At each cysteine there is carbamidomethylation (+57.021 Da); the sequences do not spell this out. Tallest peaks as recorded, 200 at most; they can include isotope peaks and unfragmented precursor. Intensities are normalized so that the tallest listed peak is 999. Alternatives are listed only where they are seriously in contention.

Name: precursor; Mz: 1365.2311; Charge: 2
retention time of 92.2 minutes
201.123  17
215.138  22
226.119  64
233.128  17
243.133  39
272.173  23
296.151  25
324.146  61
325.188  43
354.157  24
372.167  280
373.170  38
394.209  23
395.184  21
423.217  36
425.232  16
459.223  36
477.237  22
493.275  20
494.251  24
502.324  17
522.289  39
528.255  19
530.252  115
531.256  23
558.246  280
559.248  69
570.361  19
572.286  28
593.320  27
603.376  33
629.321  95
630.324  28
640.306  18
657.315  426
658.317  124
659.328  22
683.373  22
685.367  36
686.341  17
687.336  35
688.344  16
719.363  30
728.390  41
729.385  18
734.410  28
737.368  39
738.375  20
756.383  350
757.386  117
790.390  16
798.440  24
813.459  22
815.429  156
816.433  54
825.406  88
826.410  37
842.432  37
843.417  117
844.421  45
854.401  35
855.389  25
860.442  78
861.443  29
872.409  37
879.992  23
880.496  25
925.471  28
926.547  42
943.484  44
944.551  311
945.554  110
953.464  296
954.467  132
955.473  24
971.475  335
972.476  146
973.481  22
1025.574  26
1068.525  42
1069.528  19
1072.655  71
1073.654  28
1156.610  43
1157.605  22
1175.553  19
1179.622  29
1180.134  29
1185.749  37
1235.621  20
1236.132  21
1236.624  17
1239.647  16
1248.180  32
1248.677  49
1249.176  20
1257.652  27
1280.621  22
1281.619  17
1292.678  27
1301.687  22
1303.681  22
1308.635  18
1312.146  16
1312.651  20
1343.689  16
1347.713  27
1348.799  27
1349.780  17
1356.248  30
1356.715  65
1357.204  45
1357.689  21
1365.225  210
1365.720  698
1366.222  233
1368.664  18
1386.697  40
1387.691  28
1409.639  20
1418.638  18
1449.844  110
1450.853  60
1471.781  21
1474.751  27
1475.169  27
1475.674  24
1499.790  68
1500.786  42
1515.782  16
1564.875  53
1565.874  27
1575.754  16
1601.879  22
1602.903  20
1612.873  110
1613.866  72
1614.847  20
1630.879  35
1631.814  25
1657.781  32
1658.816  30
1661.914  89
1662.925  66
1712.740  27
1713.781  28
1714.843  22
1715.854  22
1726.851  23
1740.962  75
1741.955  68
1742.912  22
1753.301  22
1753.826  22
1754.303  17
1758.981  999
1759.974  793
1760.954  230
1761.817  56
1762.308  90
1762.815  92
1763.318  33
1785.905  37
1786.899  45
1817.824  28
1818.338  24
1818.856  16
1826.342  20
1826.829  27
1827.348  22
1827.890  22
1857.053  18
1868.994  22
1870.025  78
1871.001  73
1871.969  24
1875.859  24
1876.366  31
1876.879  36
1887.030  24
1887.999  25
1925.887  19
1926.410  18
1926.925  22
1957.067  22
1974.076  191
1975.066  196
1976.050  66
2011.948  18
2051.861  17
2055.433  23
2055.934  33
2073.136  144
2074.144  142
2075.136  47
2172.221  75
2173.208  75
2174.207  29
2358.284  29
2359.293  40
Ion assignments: 502.324: y4 | 603.376: y5 +T | 734.410: y6 +M | 944.551: y8 +PL | 1072.655: y9 +K | 1185.749: y10 +L | 1348.799: y11 +Y | 1449.844: y12 +T | 1564.875: y13 +D | 1661.914: y14 +P | 1758.981: y15 +P | 879.992: y15++ | 1887.030: y16 +Q | 1974.076: y17 +S | 2073.136: y18 +V | 2172.221: y19 +V | 2358.284: y20 +W | 1248.180: y21++ +H | 372.167: b3 +YAH | 558.246: b4 +W | 657.315: b5 +V | 756.383: b6 +V | 843.417: b7 +S | 971.475: b8 +Q | 1068.525: b9 +P | 1280.621: b11 +PD | 1657.781: b14 +TYL | 1785.905: b15 +K | 1235.621: b21++ | 926.547: y8-H2O | 1740.962: y15-H2O | 1868.994: y16-H2O | 1870.025: y16-NH3 | 1957.067: y17-NH3 | 1239.647: y21-NH3++ | 354.157: b3-H2O | 825.406: b7-H2O | 953.464: b8-H2O | 530.252: a4 | 629.321: a5 | 728.390: a6 | 943.484: a8 | 1356.715: p-NH3++ | 1365.225: p++ | 215.138: EL-CO internal | 226.119: QP internal | 243.133: EL internal | 296.151: HW-CO internal | 324.146: HW internal | 395.184: AHW internal | 423.217: HWV internal | 494.251: AHWV internal | 687.336: PPDTYL internal | 373.170: b3 isotope | 531.256: a4 isotope | 559.248: b4 isotope | 630.324: a5 isotope | 658.317: b5 isotope | 688.344: PPDTYL internal isotope | 757.386: b6 isotope | 826.410: b7-H2O isotope | 844.421: b7 isotope | 880.496: y15++ isotope | 945.554: y8 isotope | 954.467: b8-H2O isotope | 955.473: b8-H2O 2nd isotope | 972.476: b8 isotope | 973.481: b8 2nd isotope | 1069.528: b9 isotope | 1073.654: y9 isotope | 1236.132: b21++ isotope | 1236.624: b21++ 2nd isotope | 1248.677: y21++ isotope | 1249.176: y21++ 2nd isotope | 1281.619: b11 isotope | 1450.853: y12 isotope | 1565.874: y13 isotope | 1662.925: y14 isotope | 1741.955: y15-H2O isotope | 1759.974: y15 isotope | 1786.899: b15 isotope | 1975.066: y17 isotope | 2074.144: y18 isotope | 2075.136: y18 2nd isotope | 2173.208: y19 isotope | 2174.207: y19 2nd isotope | 2359.293: y20 isotope
What it could be:
1) YAHWVVSQPPDTYLKPLMTELLK [0.99]
Chemical formula: C129H197N29O34S; Monoisotopic mass: 2728.4298 Da; Precursor error: +6.5 ppm; Explained intensity: 65%; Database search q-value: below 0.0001; Residues whose order the peaks leave open: Y1-A2, P16-L17, E20-L21, L22-K23

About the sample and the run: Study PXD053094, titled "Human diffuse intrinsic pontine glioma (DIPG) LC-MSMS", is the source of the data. Sample: Homo sapiens. Conditions of this sample: material: anti-Flag immunoprecipitate from whole-cell lysate; extract: Flag affinity pull-down, SDS-PAGE gel bands. Protease for the digest: trypsin. The instrument was Q Exactive HF, and the fragmentation method was HCD.